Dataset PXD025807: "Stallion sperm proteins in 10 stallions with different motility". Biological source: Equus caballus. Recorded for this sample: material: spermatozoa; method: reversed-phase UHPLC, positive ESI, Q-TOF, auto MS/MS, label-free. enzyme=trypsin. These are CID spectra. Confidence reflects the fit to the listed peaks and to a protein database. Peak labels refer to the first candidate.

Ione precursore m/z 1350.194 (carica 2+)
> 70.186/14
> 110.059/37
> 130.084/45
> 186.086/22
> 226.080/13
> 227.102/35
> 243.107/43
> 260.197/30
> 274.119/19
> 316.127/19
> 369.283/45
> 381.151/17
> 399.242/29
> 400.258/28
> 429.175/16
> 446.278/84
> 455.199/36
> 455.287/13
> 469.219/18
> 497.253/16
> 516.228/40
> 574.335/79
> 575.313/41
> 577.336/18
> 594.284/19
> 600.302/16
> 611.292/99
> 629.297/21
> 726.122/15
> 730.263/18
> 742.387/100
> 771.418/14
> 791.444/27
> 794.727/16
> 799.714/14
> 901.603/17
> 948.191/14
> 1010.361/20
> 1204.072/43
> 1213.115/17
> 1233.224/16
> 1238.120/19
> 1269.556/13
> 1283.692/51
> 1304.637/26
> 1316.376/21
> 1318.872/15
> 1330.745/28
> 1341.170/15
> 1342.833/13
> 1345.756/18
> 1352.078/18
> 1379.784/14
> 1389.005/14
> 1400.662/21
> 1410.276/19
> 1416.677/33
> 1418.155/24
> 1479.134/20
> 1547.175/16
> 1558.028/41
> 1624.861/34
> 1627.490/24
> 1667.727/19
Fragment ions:
| m/z | ion |
|---|---|
| 130.084 | y1-NH3 |
| 226.080 | b2-NH3 |
| 243.107 | b2 |
| 260.197 | y2 |
| 446.278 | y3 |
| 516.228 | b4 |
| 574.335 | y4 |
| 611.292 | b5-H2O |
| 629.297 | b5 |
| 742.387 | b6 |
| 1283.692 | y10 |
| 1341.170 | precursor-H2O++ |
| 1379.784 | y11-NH3 |
| 1416.677 | b12 |
| 1624.861 | y13 |
Top candidate: NQWSIIGEFNNLPQEELIQWIK
How sure: 90%
Alternative assignments: none
Modified residues: none; Formula: C125H187N31O36; Calculated monoisotopic mass: 2698.3755 Da; Cleavages seen: 9 of 21; Protein match: Dpy-19 like 2 (DPY19L2, A0A3Q2GVU4); Position in protein: 621-642; Order taken from the database: N1-Q2, W3-S4, G7-F9, N10-L12, P13-I18, I21-K22